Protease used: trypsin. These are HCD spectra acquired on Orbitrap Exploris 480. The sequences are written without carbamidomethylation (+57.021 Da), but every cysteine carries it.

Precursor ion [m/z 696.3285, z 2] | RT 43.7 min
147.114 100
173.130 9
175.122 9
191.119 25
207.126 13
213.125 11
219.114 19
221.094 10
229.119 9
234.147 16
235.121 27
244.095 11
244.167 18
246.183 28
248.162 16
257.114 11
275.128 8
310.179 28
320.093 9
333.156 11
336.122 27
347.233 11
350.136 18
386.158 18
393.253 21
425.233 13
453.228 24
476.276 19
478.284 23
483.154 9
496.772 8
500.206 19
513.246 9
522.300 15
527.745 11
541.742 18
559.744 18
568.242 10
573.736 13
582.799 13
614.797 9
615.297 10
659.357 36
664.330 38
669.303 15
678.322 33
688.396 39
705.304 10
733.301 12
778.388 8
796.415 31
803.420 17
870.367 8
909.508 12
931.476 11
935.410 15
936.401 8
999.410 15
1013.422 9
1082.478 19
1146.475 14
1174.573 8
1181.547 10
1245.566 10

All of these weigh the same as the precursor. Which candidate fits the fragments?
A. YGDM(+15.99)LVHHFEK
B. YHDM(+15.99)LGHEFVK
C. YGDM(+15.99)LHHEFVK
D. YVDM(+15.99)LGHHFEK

The answer is C. b and y ions matched: 7 for A, 12 for B, 17 for C and 2 for D.

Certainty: 0.99
Interpreted peaks: 147.114 y1 | 246.183 y2 | 393.253 y3 | 522.300 y4 | 659.357 y5 | 796.415 y6 | 909.508 y7 | 614.797 y10^2 | 221.094 b2 | 336.122 b3 | 483.154 b4 | 733.301 b6 | 870.367 b7 | 999.410 b8 | 500.206 b8^2 | 1146.475 b9 | 573.736 b9^2 | 582.799 y10-64^2 | 669.303 b6-64 | 935.410 b8-64 | 1082.478 b9-64 | 1181.547 b10-64 | 705.304 a6 | 664.330 parent-64^2 | 320.093 int(GDM(+15.99)) | 513.246 int(HEFV) | 615.297 y10^2 M+1